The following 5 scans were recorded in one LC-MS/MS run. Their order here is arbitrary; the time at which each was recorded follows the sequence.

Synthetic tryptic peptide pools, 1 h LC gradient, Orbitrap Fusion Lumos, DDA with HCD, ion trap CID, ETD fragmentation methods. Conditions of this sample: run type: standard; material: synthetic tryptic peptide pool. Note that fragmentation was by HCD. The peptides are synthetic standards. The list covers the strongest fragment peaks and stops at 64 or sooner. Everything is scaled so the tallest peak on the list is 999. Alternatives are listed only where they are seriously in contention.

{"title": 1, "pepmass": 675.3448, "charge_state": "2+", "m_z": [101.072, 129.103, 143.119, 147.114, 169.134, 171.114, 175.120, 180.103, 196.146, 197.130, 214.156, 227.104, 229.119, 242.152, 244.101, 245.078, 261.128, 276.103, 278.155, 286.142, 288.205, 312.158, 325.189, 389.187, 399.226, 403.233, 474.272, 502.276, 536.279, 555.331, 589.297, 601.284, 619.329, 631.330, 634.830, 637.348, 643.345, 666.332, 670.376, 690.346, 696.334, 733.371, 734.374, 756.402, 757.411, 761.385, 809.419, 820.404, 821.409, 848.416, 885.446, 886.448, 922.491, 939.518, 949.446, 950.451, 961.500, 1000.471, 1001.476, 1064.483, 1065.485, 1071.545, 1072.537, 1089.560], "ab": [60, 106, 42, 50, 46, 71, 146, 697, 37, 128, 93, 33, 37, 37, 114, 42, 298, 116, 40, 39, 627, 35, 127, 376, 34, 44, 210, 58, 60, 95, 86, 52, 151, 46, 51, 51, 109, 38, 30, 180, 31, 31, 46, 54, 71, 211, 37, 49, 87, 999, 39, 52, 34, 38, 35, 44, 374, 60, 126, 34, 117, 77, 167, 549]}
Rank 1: IM(ox)QISATDADIR 0.99
Fragment assignments:
m/z 175.120: y1
m/z 288.205: y2
m/z 403.233: y3
m/z 474.272: y4
m/z 690.346: y6
m/z 848.416: y8
m/z 961.500: y9
m/z 1089.560: y10
m/z 261.128: b2
m/z 389.187: b3
m/z 502.276: b4
m/z 761.385: b7
m/z 1071.545: y10-H2O
m/z 1072.537: y10-NH3
m/z 536.279: y10-H2O++
m/z 197.130: b2-CH4SO
m/z 325.189: b3-CH4SO
m/z 643.345: parent-CH4SO++
m/z 214.156: internal QI-CO
m/z 229.119: internal DI
m/z 242.152: internal QI
m/z 276.103: internal M(ox)Q
m/z 101.072: Q immonium
Recorded at 30.4 min

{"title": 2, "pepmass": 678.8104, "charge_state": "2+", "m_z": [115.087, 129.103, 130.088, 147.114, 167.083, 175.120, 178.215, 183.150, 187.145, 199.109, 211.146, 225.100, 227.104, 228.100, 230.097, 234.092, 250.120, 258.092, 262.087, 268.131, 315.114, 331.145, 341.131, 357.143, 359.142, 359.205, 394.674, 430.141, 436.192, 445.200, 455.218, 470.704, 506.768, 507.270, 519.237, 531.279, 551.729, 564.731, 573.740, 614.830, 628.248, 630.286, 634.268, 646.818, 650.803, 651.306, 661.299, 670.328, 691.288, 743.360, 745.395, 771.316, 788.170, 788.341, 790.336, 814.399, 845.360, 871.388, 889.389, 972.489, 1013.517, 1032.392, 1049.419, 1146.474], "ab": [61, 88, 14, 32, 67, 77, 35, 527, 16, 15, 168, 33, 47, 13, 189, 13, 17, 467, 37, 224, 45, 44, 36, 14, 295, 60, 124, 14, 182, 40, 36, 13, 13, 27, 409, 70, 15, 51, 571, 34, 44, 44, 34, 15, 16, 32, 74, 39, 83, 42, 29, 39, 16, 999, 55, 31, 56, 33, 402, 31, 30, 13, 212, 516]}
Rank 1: PLPC(cam)TPGDC(cam)PSR 0.99
Fragment assignments:
m/z 175.120: y1
m/z 359.205: y3
m/z 519.237: y4
m/z 634.268: y5
m/z 691.288: y6
m/z 788.341: y7
m/z 394.674: y7++
m/z 889.389: y8
m/z 445.200: y8++
m/z 1049.419: y9
m/z 1146.474: y10
m/z 573.740: y10++
m/z 630.286: y11++
m/z 211.146: b2
m/z 771.316: y7-NH3
m/z 436.192: y8-H2O++
m/z 1032.392: y9-NH3
m/z 564.731: y10-H2O++
m/z 183.150: a2
m/z 199.109: internal TP
m/z 230.097: internal PC(cam)-CO
m/z 234.092: internal C(cam)T-CO
m/z 258.092: internal PC(cam)
m/z 262.087: internal C(cam)T
m/z 341.131: internal PC(cam)T-H2O
m/z 359.142: internal PC(cam)T
m/z 430.141: internal PGDC(cam)
m/z 628.248: internal PC(cam)TPGD
Recorded at 23.9 min

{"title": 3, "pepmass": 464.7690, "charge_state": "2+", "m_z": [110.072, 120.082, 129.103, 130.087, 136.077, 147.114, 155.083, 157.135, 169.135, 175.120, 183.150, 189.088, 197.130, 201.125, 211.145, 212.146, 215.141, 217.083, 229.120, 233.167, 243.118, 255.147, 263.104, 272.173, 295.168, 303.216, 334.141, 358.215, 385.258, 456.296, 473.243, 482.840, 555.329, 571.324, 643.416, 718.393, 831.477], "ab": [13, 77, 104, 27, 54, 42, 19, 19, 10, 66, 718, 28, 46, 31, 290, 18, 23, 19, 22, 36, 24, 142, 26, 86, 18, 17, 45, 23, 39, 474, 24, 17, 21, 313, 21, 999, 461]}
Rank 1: PLFDALPR 0.99
Fragment assignments:
m/z 175.120: y1
m/z 272.173: y2
m/z 385.258: y3
m/z 456.296: y4
m/z 571.324: y5
m/z 718.393: y6
m/z 831.477: y7
m/z 211.145: b2
m/z 358.215: b3
m/z 473.243: b4
m/z 255.147: y2-NH3
m/z 183.150: a2
m/z 263.104: internal FD
m/z 334.141: internal FDA
m/z 120.082: F immonium
m/z 212.146: b2 isotope
Recorded at 42.4 min

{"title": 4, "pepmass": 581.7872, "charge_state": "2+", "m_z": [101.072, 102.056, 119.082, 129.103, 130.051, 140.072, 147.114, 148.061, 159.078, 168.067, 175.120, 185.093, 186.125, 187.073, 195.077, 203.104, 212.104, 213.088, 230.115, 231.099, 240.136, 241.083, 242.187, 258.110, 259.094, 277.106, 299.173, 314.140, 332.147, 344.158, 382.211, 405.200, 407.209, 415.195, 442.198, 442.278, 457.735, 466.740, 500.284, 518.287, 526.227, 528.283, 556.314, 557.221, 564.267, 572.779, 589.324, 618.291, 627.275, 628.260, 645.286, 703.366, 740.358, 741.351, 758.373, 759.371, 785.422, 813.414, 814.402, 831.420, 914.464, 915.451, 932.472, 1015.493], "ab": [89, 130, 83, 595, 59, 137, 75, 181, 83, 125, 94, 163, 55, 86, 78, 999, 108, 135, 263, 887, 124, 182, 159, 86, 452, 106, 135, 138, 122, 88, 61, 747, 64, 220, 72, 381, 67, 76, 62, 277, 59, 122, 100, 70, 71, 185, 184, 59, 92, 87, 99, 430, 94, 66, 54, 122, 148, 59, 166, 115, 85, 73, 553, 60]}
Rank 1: TETQNALKEE 0.99
Fragment assignments:
m/z 148.061: y1
m/z 277.106: y2
m/z 405.200: y3
m/z 518.287: y4
m/z 589.324: y5
m/z 703.366: y6
m/z 831.420: y7
m/z 932.472: y8
m/z 466.740: y8++
m/z 231.099: b2
m/z 332.147: b3
m/z 645.286: b6
m/z 758.373: b7
m/z 130.051: y1-H2O
m/z 259.094: y2-H2O
m/z 813.414: y7-H2O
m/z 814.402: y7-NH3
m/z 407.209: y7-H2O++
m/z 914.464: y8-H2O
m/z 915.451: y8-NH3
m/z 457.735: y8-H2O++
m/z 213.088: b2-H2O
m/z 314.140: b3-H2O
m/z 442.198: b4-H2O
m/z 557.221: b5-NH3
m/z 627.275: b6-H2O
m/z 628.260: b6-NH3
m/z 740.358: b7-H2O
m/z 741.351: b7-NH3
m/z 203.104: a2
m/z 572.779: parent-H2O++
m/z 212.104: internal TQ-H2O
m/z 230.115: internal TQ
m/z 242.187: internal LK
m/z 299.173: internal NAL
m/z 344.158: internal TQN
m/z 415.195: internal TQNA
m/z 101.072: Q immonium
m/z 102.056: E immonium
Recorded at 18.1 min

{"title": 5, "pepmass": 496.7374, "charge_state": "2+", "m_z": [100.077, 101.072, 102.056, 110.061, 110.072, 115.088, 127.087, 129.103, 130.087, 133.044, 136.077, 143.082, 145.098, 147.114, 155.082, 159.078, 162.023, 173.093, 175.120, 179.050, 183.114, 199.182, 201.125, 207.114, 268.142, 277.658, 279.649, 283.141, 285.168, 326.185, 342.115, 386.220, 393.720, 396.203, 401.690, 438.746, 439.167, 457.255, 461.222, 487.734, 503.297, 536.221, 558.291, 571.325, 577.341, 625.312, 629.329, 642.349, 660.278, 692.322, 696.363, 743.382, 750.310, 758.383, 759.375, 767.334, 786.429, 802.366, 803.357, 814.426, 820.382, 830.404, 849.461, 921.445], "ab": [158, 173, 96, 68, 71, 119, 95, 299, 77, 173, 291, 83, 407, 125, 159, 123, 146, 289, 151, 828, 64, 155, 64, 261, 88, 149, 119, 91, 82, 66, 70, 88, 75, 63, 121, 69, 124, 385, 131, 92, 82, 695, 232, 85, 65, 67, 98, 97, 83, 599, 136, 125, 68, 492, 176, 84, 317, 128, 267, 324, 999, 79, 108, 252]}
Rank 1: ATQRPPYC(cam) 0.99
Fragment assignments:
m/z 179.050: y1
m/z 342.115: y2
m/z 439.167: y3
m/z 536.221: y4
m/z 692.322: y5
m/z 820.382: y6
m/z 461.222: y7++
m/z 173.093: b2
m/z 457.255: b4
m/z 277.658: b5++
m/z 326.185: b6++
m/z 814.426: b7
m/z 803.357: y6-NH3
m/z 155.082: b2-H2O
m/z 283.141: b3-H2O
m/z 145.098: a2
m/z 786.429: a7
m/z 487.734: parent-H2O++
m/z 285.168: internal QR
m/z 386.220: internal TQR
m/z 101.072: Q immonium
m/z 133.044: C(cam) immonium
m/z 136.077: Y immonium
Recorded at 17.8 min